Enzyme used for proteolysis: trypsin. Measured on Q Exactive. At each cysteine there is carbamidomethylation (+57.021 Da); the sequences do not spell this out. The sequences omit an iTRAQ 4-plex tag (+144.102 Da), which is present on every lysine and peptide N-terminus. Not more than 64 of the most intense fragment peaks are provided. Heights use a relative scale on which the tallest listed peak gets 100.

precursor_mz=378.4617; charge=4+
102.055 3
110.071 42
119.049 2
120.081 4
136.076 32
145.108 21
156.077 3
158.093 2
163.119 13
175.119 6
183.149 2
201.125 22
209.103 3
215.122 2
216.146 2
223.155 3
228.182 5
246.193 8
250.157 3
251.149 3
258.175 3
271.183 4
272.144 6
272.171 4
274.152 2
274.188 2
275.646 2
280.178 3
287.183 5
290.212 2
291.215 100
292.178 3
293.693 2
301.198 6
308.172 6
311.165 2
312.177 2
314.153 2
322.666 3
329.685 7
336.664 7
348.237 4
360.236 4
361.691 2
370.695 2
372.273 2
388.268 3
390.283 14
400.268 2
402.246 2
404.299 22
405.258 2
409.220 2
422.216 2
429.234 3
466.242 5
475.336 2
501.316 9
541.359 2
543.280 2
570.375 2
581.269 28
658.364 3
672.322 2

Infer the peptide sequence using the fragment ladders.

The neutral mass is 1509.818 Da for the 4+ precursor at m/z 378.4617.

y ladder as read from the C-terminus, with water plus a proton (19.018) as the base:
y1 291.215: +272.197 = K(+144.10)
y2 404.299: +113.084 = L/I
y3 541.359: +137.060 = H
Step from the last y ion to MH+: 969.47 = a gap of unknown composition

For the b series, read from the N-terminus and start from a proton (1.007):
b1 292.178: +291.171 = F with the terminal +144.10
b2 429.234: +137.056 = H
b3 543.280: +114.046 = N
b4 672.322: +129.042 = E

Joining the ladders at b 672.322 and y 541.359: 298.15 = a gap of unknown composition

Result: FHNE(298.15 Da)HLK, incomplete where a mass is shown. L is written for L/I.

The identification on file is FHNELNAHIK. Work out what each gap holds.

Gap 298.15 -> LNA (298.164)
Peptide mass: 1509.830 Da (calculated).

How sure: 90%
Annotation: y1 +K = 291.215; y2 +I = 404.299; y3 +H = 541.359; y3++ = 271.183; b1 +F = 292.178; b2 +H = 429.234; b2++ = 215.122; b3 +N = 543.280; b3++ = 272.144; b4 +E = 672.322; b4++ = 336.664; y1-NH3 = 274.188; int. AH = 209.103; int. HI-CO = 223.155; int. HI = 251.149; E immonium = 102.055; H immonium = 110.071; F immonium = 120.081; intact tag = 145.108